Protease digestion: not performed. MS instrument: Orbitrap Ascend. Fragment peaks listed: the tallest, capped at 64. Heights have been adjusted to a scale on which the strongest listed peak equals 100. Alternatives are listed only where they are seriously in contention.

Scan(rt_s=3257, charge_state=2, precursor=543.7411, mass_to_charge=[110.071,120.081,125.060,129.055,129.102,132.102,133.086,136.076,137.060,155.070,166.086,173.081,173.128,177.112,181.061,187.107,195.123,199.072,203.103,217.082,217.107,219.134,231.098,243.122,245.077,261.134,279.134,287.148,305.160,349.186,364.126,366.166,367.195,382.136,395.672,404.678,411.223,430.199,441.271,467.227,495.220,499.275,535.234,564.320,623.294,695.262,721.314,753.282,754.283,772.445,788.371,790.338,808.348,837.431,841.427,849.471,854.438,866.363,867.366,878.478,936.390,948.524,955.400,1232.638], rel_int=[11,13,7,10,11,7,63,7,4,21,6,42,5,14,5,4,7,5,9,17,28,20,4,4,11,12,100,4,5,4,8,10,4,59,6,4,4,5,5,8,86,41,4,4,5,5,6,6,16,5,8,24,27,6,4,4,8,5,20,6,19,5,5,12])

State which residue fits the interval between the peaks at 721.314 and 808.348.
Between the peaks lies a gap of 87.034, matching serine (S), for which the residue mass is 87.032.

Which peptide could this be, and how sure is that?
DEHIPESPY
P(correct): 99%
Other contenders: none in contention

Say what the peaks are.
- 279.13: y2
- 366.17: y3
- 245.08: b2
- 382.14: b3
- 495.22: b4
- 721.31: b6
- 808.35: b7
- 404.68: b7(2+)
- 364.13: b3-18
- 790.34: b7-18
- 395.67: b7-18(2+)
- 217.08: a2
- 467.23: a4
- 110.07: imm H
- 136.08: imm Y

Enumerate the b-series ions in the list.
b2, b3, b4, b6 and b7.

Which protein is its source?
Filamin-B (FLNB, O75369), residues 2268 to 2276.

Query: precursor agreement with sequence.
With a calculated m/z of 543.7406, the error comes to +1.0 ppm.

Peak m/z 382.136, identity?
The peak at m/z 382.136 is assigned to b3, which represents the first 3 residues (DEH), charge 1+.